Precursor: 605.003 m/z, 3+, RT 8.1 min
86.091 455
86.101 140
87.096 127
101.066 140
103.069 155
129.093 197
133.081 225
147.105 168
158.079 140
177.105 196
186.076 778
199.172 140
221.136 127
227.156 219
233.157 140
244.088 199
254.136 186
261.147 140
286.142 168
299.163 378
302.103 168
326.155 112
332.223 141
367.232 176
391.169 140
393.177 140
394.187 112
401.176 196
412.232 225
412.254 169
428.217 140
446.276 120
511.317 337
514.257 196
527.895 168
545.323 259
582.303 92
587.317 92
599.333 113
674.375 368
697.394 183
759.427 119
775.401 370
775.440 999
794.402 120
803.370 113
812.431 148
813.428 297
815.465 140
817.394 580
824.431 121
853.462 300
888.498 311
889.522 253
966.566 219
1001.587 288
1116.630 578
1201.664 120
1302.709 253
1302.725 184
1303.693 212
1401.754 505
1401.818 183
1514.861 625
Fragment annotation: 332.223 -> y3 | 401.176 -> internal-VWD | 412.254 -> b4 | 446.276 -> y4 | 511.317 -> b5 | 599.333 -> precursor-17(3+) | 674.375 -> y6 | 697.394 -> b6 | 775.440 -> y7 | 794.402 -> b7-18 | 812.431 -> b7 | 888.498 -> y8 | 1001.587 -> y9 | 1116.630 -> y10 | 1302.709 -> y11 | 1401.754 -> y12 | 1514.861 -> y13
First choice: [+57.0215]-AGILVWDLITEVNGKK
Estimated confidence: likely

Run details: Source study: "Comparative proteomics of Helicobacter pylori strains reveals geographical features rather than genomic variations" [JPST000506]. Conditions of this sample: organism: Helicobacter pylori. The protease here was trypsin.